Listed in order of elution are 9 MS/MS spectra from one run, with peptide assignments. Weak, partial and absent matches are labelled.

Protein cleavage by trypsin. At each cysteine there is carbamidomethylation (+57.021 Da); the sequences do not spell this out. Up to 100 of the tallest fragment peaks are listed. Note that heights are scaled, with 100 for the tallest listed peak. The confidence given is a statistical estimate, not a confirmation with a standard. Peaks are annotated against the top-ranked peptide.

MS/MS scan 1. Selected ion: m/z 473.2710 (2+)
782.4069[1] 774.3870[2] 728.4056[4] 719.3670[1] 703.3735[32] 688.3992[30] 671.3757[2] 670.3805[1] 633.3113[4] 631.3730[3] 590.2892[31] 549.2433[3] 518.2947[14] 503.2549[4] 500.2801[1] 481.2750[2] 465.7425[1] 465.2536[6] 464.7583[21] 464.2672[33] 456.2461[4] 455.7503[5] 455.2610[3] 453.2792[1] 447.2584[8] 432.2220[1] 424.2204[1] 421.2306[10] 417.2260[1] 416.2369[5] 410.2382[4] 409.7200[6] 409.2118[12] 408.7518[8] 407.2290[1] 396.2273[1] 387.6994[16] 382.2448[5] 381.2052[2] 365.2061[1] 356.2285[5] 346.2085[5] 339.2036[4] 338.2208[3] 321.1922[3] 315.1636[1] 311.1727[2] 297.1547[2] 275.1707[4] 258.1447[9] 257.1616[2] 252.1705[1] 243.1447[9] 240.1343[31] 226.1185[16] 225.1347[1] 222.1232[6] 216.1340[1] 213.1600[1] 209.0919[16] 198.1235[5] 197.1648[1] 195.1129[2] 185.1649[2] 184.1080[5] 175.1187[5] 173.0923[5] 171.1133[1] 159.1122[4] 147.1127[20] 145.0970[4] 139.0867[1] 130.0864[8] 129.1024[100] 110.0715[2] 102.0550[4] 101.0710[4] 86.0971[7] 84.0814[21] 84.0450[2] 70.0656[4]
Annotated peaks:
| m/z | ion |
|---|---|
| 147.1127 | y1 |
| 275.1707 | y2 |
| 346.2085 | y3 |
| 447.2584 | y4 |
| 518.2947 | y5 |
| 631.3730 | y6 |
| 688.3992 | y7 |
| 408.7518 | y8++ |
| 258.1447 | b2 |
| 315.1636 | b3 |
| 671.3757 | b7 |
| 129.1024 | y1-H2O |
| 130.0864 | y1-NH3 |
| 257.1616 | y2-H2O |
| 500.2801 | y5-H2O |
| 670.3805 | y7-H2O |
| 240.1343 | b2-H2O |
| 297.1547 | b3-H2O |
| 410.2382 | b4-H2O |
| 481.2750 | b5-H2O |
| 782.4069 | b8-NH3 |
| 102.0550 | a1 |
| 464.2672 | precursor-H2O++ |
| 464.7583 | precursor-NH3++ |
| 84.0450 | E-H2O immonium |
| 84.0814 | K-NH3 immonium |
| 86.0971 | L/I immonium |
| 101.0710 | Q immonium |
Plausible peptides:
1. EKGLATAQK | 0.99

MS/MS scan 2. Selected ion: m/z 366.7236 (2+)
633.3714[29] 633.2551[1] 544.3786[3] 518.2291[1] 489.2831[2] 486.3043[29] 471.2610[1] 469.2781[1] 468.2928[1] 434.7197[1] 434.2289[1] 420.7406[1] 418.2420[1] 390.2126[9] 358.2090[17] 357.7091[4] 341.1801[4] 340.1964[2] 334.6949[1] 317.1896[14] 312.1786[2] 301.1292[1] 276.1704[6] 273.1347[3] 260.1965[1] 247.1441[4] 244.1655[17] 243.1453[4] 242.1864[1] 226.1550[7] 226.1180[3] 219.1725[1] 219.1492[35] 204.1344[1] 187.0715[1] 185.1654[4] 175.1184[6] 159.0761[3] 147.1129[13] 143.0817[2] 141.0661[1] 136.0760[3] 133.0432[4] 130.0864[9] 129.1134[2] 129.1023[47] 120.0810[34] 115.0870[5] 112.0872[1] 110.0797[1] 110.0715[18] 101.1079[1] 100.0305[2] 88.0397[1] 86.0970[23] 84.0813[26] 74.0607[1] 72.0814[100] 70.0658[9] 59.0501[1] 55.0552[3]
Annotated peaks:
| m/z | ion |
|---|---|
| 147.1129 | y1 |
| 244.1655 | y2 |
| 243.1453 | b3 |
| 390.2126 | b4 |
| 489.2831 | b5 |
| 129.1023 | y1-H2O |
| 130.0864 | y1-NH3 |
| 226.1550 | y2-H2O |
| 226.1180 | b3-NH3 |
| 101.1079 | a1 |
| 358.2090 | precursor-NH3++ |
| 219.1492 | FV-CO internal |
| 247.1441 | FV internal |
| 70.0658 | P immonium |
| 72.0814 | V immonium |
| 84.0813 | K-NH3 immonium |
| 120.0810 | F immonium |
Plausible peptides:
1. KGGFVPK | 0.40

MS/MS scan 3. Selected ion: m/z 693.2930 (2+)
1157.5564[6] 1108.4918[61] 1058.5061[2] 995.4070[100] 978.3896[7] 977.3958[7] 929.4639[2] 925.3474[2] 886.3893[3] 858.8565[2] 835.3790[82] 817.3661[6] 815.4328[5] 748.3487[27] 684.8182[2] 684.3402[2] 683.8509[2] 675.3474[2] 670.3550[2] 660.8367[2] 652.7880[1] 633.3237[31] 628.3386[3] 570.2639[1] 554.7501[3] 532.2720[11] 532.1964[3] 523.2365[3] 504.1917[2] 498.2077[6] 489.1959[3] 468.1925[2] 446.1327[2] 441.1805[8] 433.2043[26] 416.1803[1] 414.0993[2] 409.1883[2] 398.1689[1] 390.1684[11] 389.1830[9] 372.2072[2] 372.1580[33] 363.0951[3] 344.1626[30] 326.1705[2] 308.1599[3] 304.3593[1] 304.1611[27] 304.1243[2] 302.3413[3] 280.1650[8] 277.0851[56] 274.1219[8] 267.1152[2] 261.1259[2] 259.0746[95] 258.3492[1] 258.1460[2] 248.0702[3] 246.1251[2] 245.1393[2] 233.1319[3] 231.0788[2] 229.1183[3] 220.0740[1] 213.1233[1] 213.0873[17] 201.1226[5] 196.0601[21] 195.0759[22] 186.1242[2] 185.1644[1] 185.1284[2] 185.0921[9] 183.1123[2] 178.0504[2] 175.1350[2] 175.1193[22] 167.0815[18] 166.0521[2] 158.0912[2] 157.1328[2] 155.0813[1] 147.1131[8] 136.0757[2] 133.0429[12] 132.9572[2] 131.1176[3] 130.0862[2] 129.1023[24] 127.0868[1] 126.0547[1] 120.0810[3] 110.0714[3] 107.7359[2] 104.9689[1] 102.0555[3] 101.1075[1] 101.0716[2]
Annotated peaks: no assignments
Plausible peptides: no peptide assigned
Some peaks fit a peptide that may have been co-isolated: EM(ox)ICSDTVEER, charge 2, m/z 692.79; its peaks: y1 175.1193, b2 277.0851, y2 304.1611, b3 390.1684, y3 433.2043, y4 532.2720, y5 633.3237, y6 748.3487, y7 835.3790, y8 995.4070, y9 1108.4918

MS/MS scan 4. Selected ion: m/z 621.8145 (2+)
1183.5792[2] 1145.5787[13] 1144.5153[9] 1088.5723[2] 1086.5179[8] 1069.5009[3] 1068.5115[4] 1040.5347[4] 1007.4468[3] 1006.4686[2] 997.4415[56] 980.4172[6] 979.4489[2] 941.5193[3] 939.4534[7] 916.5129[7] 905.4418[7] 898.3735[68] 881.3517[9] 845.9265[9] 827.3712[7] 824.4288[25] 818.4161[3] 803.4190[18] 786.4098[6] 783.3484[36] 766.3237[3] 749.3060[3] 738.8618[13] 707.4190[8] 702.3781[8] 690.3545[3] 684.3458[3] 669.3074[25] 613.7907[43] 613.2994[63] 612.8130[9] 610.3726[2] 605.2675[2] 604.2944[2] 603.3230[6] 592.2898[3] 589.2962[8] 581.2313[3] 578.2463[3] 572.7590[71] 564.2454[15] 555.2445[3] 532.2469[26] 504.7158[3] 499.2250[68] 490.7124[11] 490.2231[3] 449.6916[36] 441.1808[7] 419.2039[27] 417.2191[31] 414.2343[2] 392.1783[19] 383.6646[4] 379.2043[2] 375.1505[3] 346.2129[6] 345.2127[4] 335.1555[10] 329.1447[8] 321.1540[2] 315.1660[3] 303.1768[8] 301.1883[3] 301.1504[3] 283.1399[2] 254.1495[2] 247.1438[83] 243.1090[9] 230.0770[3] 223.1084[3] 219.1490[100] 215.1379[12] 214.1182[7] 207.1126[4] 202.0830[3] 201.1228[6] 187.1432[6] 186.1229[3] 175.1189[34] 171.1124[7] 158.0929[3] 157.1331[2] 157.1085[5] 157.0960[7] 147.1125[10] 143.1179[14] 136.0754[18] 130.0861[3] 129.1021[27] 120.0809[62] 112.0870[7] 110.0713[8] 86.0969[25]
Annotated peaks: no assignments
Plausible peptides: no reliable match

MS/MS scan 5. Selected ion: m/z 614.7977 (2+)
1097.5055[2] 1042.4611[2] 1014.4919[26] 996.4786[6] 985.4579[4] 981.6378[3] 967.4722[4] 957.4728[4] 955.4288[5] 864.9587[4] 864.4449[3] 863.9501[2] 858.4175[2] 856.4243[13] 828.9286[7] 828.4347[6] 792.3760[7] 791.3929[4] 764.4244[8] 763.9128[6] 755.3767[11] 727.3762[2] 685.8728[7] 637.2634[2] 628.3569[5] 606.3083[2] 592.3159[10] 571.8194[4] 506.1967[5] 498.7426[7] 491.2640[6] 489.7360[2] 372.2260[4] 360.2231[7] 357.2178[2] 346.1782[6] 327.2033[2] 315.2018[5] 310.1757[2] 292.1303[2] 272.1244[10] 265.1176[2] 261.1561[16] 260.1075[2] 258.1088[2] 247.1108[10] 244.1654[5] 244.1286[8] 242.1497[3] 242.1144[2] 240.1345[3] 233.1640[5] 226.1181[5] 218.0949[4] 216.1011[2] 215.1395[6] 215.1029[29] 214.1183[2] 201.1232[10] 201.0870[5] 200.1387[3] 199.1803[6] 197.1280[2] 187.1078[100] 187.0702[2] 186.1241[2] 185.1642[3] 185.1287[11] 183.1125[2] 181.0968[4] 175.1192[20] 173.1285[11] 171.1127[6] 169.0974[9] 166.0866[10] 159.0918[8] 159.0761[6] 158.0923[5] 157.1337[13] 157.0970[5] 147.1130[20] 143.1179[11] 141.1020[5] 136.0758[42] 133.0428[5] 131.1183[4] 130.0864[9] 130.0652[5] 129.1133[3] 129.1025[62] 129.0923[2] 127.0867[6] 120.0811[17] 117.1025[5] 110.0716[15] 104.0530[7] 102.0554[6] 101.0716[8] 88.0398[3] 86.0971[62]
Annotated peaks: no assignments
Plausible peptides: unassigned

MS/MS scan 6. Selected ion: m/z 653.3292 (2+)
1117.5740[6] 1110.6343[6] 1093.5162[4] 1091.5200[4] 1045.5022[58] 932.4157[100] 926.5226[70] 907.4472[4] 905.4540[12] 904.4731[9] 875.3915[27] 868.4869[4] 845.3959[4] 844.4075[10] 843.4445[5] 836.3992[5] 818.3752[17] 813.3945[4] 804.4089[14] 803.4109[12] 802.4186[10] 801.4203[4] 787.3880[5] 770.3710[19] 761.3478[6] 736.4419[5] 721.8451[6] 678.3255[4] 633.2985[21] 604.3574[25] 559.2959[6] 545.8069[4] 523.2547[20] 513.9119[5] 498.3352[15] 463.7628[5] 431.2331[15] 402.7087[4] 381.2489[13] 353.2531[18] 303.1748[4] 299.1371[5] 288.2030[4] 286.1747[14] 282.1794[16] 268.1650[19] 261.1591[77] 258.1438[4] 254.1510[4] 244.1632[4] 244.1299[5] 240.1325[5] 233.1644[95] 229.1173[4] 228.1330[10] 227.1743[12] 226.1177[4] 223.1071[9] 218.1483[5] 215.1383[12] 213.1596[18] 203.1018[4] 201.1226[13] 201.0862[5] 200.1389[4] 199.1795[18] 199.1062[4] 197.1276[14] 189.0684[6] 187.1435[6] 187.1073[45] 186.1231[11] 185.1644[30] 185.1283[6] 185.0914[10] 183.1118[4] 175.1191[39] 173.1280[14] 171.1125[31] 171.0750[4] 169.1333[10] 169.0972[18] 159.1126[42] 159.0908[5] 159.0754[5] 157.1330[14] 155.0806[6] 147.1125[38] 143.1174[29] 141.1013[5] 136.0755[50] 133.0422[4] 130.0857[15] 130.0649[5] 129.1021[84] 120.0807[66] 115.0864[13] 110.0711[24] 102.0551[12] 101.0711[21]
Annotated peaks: no assignments
Plausible peptides: not identified

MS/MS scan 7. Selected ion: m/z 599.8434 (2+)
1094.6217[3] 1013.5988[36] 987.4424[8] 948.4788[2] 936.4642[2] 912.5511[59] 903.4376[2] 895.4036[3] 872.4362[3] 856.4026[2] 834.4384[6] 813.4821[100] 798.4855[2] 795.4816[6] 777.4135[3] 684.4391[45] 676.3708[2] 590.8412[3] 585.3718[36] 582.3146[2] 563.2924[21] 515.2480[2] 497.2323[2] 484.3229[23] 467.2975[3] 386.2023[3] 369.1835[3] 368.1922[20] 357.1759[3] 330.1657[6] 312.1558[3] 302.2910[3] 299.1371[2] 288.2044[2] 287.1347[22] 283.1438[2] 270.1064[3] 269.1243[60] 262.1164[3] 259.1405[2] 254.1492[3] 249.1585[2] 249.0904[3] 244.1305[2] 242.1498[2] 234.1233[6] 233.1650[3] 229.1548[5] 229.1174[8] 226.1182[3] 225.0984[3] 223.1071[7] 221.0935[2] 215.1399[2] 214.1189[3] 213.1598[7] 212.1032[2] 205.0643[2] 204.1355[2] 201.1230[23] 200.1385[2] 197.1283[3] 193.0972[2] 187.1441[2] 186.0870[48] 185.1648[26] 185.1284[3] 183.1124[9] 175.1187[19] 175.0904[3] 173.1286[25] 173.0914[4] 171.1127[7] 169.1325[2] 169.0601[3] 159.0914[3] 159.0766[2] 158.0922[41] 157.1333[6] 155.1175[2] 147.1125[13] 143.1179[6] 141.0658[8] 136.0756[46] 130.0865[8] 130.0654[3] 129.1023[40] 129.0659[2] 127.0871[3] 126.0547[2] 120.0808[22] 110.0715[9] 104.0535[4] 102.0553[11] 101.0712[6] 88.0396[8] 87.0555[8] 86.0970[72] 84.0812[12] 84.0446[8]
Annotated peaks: no assignments
Plausible peptides: no reliable match

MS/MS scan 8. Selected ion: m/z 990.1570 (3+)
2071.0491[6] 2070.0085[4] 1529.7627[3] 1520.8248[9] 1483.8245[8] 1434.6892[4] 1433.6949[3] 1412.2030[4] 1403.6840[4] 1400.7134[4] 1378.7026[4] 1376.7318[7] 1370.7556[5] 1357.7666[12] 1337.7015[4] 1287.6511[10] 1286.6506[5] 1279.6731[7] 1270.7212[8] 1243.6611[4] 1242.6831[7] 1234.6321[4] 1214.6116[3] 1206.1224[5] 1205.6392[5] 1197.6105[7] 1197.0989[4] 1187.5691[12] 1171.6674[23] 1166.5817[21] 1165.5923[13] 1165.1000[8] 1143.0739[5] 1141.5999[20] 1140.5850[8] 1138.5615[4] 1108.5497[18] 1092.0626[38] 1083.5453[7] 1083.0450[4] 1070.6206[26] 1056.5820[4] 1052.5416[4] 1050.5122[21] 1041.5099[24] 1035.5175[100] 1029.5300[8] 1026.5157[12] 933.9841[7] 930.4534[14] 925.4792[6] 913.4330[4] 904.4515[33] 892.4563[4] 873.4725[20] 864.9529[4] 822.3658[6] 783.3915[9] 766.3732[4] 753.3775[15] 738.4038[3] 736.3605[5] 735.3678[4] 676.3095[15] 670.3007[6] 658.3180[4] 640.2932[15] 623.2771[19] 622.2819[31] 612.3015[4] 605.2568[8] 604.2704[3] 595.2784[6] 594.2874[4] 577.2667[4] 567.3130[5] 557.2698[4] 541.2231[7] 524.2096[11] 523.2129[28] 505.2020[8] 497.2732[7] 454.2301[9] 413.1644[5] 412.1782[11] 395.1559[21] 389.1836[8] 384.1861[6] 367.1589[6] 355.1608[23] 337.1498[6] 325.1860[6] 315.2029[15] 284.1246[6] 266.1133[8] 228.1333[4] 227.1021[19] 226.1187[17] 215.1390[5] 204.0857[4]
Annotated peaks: no assignments
Plausible peptides: none found

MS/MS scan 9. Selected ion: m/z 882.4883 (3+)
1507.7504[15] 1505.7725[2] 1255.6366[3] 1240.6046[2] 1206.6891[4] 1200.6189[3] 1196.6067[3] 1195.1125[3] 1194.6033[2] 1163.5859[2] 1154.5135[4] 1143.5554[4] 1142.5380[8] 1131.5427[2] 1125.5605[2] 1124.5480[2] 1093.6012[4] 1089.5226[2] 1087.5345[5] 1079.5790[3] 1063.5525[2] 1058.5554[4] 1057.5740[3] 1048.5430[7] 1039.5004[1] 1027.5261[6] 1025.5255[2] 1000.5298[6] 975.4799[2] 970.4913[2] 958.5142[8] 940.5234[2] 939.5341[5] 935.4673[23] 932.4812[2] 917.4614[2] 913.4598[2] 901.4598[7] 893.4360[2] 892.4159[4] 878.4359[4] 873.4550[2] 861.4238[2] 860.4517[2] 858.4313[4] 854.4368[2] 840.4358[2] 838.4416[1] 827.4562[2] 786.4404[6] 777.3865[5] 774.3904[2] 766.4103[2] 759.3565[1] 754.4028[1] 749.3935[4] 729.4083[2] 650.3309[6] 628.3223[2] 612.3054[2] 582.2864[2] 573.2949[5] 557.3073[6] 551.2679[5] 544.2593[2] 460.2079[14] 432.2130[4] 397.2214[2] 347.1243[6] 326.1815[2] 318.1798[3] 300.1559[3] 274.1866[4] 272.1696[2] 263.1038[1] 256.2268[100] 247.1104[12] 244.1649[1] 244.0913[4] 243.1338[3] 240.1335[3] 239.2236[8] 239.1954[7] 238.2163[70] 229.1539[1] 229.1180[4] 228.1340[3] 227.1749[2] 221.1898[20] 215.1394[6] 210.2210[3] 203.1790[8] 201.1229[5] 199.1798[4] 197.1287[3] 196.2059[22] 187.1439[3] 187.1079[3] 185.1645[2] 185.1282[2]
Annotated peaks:
| m/z | ion |
|---|---|
| 766.4103 | y7 |
| 913.4598 | y8 |
| 970.4913 | y9 |
| 1027.5261 | y10 |
| 1142.5380 | y11 |
| 1255.6366 | y12 |
| 628.3223 | y12++ |
| 227.1749 | b2 |
| 939.5341 | b9 |
| 1093.6012 | b11 |
| 1206.6891 | b12 |
| 187.1079 | y2-NH3 |
| 201.1229 | y4-NH3++ |
| 749.3935 | y7-NH3 |
| 1124.5480 | y11-H2O |
| 199.1798 | a2 |
| 1125.5605 | y11-H2O isotope |
Plausible peptides:
1. IIGLSLENVPGLLAIDGGFFSNLTGK | 0.70